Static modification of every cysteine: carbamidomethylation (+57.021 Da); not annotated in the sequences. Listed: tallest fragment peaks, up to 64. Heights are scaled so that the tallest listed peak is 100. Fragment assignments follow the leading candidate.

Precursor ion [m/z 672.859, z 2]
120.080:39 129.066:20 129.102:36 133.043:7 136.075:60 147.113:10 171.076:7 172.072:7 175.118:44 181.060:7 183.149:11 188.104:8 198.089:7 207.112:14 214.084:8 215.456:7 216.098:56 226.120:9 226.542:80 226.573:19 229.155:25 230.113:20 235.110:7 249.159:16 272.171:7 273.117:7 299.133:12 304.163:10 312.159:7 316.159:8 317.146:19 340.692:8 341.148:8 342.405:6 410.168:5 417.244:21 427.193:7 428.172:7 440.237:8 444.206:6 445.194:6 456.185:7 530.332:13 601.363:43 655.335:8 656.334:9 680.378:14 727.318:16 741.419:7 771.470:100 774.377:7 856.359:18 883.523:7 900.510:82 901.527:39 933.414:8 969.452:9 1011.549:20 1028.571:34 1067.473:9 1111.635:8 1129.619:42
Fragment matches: 175.12 y1, 304.16 y2, 417.24 y3, 530.33 y4, 601.36 y5, 771.47 y7, 900.51 y8, 1028.57 y9, 1129.62 y10, 216.10 b2, 317.15 b3, 1011.55 y9-NH3, 198.09 b2-H2O, 299.13 b3-H2O, 427.19 b4-H2O, 428.17 b4-NH3, 727.32 b7-NH3, 188.10 a2, 230.11 int. TQ
Rank 1: TNTQEGLALLER
Probability: 0.99
Also possible: -
Modifications: none
Molecular formula: C56H97N17O21
Monoisotopic mass: 1343.7045 Da
Intensity explained: 48%
Bonds covered: 9 of 11
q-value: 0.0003
Organism: Fervidobacterium changbaicum
Peptide ends: one end was not made by the enzyme

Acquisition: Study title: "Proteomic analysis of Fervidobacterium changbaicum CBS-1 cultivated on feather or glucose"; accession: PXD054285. Biological source: Fervidobacterium changbaicum. The sample: strain: CBS-1; genome: CP026721. Proteolytic enzyme: trypsin. The instrument was Orbitrap Exploris 480.